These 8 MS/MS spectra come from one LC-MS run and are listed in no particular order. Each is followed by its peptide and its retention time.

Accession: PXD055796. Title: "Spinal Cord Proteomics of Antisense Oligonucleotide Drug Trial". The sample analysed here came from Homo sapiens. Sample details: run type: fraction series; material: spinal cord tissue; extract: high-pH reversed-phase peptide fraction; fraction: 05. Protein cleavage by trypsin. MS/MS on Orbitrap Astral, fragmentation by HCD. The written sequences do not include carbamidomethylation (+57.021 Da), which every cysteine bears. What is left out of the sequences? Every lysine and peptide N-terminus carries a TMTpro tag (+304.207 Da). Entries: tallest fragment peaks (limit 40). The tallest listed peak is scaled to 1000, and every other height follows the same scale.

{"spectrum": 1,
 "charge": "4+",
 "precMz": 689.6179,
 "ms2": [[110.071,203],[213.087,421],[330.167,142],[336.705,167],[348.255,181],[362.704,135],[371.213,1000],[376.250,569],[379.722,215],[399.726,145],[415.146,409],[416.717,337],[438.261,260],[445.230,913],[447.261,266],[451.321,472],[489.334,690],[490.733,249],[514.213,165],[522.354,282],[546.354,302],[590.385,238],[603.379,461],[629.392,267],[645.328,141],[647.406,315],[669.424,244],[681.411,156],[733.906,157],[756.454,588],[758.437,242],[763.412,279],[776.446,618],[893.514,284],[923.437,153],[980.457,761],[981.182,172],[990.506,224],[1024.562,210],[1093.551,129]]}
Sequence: AIGTEPDSDVLSEIMHSFAK, high, 99%
What each peak is: 110.071 is imm(H), 213.087 is internal-PD, 330.167 is internal-LSE, 348.255 is a1, 376.250 is b1, 415.146 is internal-PDSD, 438.261 is y5-18^2, 447.261 is y5^2, 451.321 is y1, 489.334 is b2, 514.213 is internal-PDSDV, 522.354 is y2, 546.354 is b3, 629.392 is b4-18, 647.406 is b4, 669.424 is y3, 733.906 is y10^2, 756.454 is y4, 758.437 is b5-18, 776.446 is b5, 893.514 is y5, 990.506 is y15^2, 1024.562 is y6
Elution time: 14.9 minutes

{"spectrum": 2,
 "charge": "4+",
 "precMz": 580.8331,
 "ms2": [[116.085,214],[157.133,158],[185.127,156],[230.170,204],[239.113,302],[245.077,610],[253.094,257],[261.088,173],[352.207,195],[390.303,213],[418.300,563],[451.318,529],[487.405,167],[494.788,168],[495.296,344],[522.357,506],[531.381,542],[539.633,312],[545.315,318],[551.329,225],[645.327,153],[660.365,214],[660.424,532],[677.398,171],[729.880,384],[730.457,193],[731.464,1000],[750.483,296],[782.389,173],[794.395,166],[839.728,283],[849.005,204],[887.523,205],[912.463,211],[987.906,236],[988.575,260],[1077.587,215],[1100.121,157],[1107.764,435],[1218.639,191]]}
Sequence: LLEALDEMLTHDIAK, high, 99%
What each peak is: 157.133 is internal-AL-28, 185.127 is internal-AL, 239.113 is internal-TH, 245.077 is internal-DE, 253.094 is internal-HD, 261.088 is internal-EM, 390.303 is a1, 418.300 is b1, 451.318 is y1, 494.788 is y6^2, 522.357 is y2, 531.381 is b2, 551.329 is y7^2, 660.424 is b3, 729.880 is y10-18^2, 731.464 is b4, 887.523 is y5, 988.575 is y6
Elution time: 16.4 minutes

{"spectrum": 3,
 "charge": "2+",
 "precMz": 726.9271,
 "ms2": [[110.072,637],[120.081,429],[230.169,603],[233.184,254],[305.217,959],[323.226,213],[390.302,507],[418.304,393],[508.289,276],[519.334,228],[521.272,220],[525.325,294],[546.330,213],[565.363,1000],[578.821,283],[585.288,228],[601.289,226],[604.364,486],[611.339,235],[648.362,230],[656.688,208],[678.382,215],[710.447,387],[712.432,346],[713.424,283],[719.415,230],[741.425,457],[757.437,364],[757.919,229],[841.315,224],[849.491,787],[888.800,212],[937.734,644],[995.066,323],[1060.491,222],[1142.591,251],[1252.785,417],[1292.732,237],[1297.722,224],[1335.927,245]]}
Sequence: LADHFGGK, high, 98%
What each peak is: 110.072 is imm(H), 120.081 is imm(F), 305.217 is tag ion, 390.302 is a1, 418.304 is b1, 565.363 is y3, 604.364 is b3, 712.432 is y4, 713.424 is a4, 741.425 is b4, 849.491 is y5
Elution time: 3.4 minutes

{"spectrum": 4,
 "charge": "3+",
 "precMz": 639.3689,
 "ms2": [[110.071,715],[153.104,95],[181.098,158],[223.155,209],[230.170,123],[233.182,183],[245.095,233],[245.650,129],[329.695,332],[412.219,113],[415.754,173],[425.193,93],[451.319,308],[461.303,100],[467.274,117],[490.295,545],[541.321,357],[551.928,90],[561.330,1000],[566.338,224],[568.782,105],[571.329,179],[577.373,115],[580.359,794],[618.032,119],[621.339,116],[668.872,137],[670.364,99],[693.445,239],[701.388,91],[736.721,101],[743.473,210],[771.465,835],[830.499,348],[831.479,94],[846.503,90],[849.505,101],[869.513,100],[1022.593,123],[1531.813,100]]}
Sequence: GQAPLPM[+15.9949]AHIEK, high, 99%
What each peak is: 110.071 is imm(H), 245.095 is internal-PM[+15.9949], 415.754 is y4^2, 451.319 is y1, 490.295 is b2, 561.330 is b3, 580.359 is y2, 618.032 is precursor-64^3, 621.339 is y8-17^2, 668.872 is b10^2, 693.445 is y3, 743.473 is a5, 771.465 is b5, 830.499 is y4, 1022.593 is b8-64
Elution time: 4.1 minutes

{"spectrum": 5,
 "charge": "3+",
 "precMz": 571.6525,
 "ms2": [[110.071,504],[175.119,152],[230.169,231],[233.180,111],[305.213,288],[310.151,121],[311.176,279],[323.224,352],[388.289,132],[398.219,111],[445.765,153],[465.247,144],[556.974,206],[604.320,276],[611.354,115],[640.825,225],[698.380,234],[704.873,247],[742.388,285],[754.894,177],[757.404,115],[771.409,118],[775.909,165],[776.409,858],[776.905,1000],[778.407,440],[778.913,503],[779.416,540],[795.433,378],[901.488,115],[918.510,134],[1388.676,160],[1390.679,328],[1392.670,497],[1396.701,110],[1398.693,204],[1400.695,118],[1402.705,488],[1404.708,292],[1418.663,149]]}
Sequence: CRPVTPSCK, high, 99%
What each peak is: 305.213 is tag ion, 311.176 is b2^2, 398.219 is y4^2, 465.247 is b1, 604.320 is b2-17, 611.354 is y2, 698.380 is y3, 778.407 is y4-17, 795.433 is y4, 901.488 is b5-17, 918.510 is b5
Elution time: 1.6 minutes

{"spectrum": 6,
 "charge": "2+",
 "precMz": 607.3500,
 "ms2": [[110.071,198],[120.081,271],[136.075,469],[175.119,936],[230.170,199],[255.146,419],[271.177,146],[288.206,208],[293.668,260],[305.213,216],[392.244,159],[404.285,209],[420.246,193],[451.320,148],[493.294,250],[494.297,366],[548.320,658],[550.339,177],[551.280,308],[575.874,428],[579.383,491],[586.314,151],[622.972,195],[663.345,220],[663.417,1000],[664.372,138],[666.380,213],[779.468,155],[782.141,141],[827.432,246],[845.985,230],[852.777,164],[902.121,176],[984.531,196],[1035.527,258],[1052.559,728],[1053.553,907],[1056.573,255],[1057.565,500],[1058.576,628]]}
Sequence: MDLYVLR, fairly high, 95%
What each peak is: 136.075 is imm(Y), 175.119 is y1, 271.177 is y2-17, 288.206 is y2, 550.339 is y4, 551.280 is b2, 663.417 is y5, 664.372 is b3, 827.432 is b4
Elution time: 8.8 minutes

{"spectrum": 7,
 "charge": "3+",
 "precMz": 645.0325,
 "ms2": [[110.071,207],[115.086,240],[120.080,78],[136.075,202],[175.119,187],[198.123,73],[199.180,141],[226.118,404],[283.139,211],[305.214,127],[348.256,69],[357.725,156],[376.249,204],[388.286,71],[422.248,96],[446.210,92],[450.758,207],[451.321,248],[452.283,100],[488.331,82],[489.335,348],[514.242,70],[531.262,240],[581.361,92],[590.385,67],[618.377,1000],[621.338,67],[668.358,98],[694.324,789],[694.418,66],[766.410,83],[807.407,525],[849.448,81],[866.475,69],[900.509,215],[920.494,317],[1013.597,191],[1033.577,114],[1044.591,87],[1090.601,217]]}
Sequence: ALEPQGLLLYNGNAR, high, 99%
What each peak is: 136.075 is imm(Y), 175.119 is y1, 198.123 is internal-PQ-28, 226.118 is internal-PQ, 283.139 is internal-PQG, 305.214 is tag ion, 348.256 is a1, 376.249 is b1, 489.335 is b2, 531.262 is y5, 590.385 is a3, 618.377 is b3, 694.324 is y6, 807.407 is y7, 900.509 is b6, 920.494 is y8, 1013.597 is b7, 1033.577 is y9, 1090.601 is y10
Elution time: 9.9 minutes

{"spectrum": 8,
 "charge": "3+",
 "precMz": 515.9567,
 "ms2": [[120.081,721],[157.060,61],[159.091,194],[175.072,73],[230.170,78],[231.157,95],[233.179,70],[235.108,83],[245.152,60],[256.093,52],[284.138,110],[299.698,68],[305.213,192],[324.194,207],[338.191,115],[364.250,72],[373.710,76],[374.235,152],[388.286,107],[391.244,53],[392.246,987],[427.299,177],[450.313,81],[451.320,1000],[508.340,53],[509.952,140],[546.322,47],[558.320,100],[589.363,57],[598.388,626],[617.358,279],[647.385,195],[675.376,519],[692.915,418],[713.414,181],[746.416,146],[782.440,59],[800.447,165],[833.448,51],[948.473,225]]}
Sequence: SPWASDFK, high, 99%
What each peak is: 120.081 is imm(F), 159.091 is imm(W), 284.138 is internal-PW, 299.698 is y2^2, 305.213 is tag ion, 364.250 is a1, 392.246 is b1, 451.320 is y1, 509.952 is precursor-18^3, 598.388 is y2, 647.385 is a3, 675.376 is b3, 713.414 is y3, 746.416 is b4, 782.440 is y4-18, 800.447 is y4, 833.448 is b5, 948.473 is b6
Elution time: 7.3 minutes